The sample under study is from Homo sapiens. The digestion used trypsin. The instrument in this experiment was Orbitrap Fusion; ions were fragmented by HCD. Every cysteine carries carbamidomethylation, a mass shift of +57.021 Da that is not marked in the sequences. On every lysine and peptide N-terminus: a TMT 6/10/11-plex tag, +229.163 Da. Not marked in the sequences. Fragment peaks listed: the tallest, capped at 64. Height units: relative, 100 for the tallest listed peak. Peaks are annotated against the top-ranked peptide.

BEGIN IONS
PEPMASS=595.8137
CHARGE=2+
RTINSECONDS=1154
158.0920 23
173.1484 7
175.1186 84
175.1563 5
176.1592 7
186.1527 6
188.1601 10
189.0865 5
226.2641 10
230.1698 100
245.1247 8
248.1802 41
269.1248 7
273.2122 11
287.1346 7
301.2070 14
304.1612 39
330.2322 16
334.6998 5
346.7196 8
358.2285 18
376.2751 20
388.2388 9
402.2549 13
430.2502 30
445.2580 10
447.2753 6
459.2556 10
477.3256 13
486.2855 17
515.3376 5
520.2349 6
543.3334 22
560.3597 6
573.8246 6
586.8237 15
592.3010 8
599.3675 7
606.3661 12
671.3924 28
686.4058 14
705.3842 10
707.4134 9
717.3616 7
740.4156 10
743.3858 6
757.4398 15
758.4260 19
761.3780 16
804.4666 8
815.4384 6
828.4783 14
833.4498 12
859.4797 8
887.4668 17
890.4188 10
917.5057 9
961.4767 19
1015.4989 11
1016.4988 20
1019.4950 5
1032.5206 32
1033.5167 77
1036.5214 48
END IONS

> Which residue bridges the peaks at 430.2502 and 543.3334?
The residue mass of leucine or isoleucine (L/I) is 113.0841, which matches the gap of 113.0832.

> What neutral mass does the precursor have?
1189.613 Da; that is (m/z − 1.00728) times 2.

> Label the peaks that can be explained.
{"y1": 175.1186, "y2": 304.1612, "y4": 520.2349, "y6": 761.3780, "y7": 890.4188, "b1": 301.2070, "b2": 430.2502, "b3": 543.3334, "b4": 671.3924, "b5": 758.4260, "b6": 887.4668, "y1-17": 158.0920, "y2-17": 287.1346, "b5-18": 740.4156, "a1": 273.2122, "a2": 402.2549, "a3": 515.3376, "cleaved tag": 230.1698}

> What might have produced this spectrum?
AELQSEER
Estimated confidence: 0.99
Lower-ranked matches: -

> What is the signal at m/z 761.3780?
The annotation at m/z 761.3780 is y6, which stands for the last 6 residues (LQSEER), charge 1+.

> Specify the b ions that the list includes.
b1, b2, b3, b4, b5 and b6.

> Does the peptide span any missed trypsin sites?
No, none.